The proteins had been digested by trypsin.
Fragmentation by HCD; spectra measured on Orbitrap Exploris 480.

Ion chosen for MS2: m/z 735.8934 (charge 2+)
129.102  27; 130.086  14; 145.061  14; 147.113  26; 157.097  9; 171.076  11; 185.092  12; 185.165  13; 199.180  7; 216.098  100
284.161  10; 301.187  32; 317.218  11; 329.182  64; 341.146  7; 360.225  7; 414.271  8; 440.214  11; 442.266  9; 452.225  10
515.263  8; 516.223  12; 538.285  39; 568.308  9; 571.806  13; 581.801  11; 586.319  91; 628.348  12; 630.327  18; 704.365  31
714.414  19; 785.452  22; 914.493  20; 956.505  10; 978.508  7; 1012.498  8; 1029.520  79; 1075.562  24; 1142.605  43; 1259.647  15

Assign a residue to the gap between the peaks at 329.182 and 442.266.
The residue mass of leucine or isoleucine (L/I) is 113.084, which matches the gap of 113.084.

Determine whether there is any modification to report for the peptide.
No, none to report.

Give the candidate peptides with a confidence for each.
1) SGALIDEAKPENVK (0.99)

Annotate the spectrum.
ion	m/z
y1	147.113
y3	360.225
y5	586.319
y6	714.414
y7	785.452
y8	914.493
y9	1029.520
y9^2	515.263
y10	1142.605
y10^2	571.806
y11^2	628.348
b2	145.061
b3	216.098
b4	329.182
b5	442.266
y1-18	129.102
y1-17	130.086
y5-18	568.308
y9-17	1012.498
a4	301.187
a5	414.271
internal PEN	341.146
internal PENV	440.214

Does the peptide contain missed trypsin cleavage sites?
None were missed.